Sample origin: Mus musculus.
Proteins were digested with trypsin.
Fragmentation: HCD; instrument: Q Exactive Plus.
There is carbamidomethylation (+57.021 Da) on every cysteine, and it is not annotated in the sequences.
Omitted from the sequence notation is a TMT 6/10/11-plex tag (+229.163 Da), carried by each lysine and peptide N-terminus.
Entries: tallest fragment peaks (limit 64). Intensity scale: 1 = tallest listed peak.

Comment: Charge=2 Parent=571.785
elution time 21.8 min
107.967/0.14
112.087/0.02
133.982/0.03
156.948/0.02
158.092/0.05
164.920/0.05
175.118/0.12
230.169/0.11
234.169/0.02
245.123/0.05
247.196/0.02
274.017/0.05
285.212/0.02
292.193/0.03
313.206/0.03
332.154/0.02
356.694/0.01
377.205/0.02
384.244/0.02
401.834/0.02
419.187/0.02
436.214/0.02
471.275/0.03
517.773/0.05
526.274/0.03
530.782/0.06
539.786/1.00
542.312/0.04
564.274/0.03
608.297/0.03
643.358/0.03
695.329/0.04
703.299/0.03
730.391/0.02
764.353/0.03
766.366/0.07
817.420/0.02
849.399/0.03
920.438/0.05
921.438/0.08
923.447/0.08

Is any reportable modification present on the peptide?
Yes, this peptide has oxidation on M1.

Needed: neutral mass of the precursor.
1141.555 Da, from (m/z − 1.00728) × 2.

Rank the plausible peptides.
M[+15.9949]ASATSSSR (99%)

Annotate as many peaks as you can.
175.118: y1+; 436.214: y4+; 608.297: y6+; 695.329: y7+; 766.366: y8+; 377.205: b1+; 158.092: y1-NH3+; 245.123: y2-NH3+; 332.154: y3-NH3+; 419.187: y4-NH3+; 384.244: b2-CH4SO+; 471.275: b3-CH4SO+; 542.312: b4-CH4SO+; 643.358: b5-CH4SO+; 730.391: b6-CH4SO+; 817.420: b7-CH4SO+; 539.786: precursor-CH4SO++; 112.087: immonium R-NH3; 230.169: intact tag

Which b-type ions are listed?
b1.

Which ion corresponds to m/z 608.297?
Ion y6+ is the peak at m/z 608.297: the last 6 residues (ATSSSR), charge 1+.